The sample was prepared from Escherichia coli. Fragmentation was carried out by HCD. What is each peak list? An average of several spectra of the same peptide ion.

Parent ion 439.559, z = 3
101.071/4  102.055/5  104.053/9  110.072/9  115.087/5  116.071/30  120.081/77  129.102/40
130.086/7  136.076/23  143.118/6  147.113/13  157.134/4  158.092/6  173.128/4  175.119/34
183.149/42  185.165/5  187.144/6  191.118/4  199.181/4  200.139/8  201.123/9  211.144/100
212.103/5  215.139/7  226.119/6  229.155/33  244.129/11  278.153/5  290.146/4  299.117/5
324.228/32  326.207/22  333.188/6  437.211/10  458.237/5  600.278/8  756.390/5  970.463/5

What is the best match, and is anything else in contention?
FAKLEQYFDR
Probability correct: 99%

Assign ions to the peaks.
immonium Q at 101.071, immonium E at 102.055, immonium F at 120.081, immonium Y at 136.076, y1-NH3 at 158.092, y1 at 175.119, a2 at 191.118, y2 at 290.146, y3 at 437.211, y4 at 600.278, y7 at 970.463

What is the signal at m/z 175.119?
The peak at m/z 175.119 is y1: the last residue (R), charge 1+.

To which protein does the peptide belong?
Ribosome hibernation promoting factor (hpf, P0AFX0), residues 24 to 33.

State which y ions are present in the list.
y1, y2, y3, y4 and y7.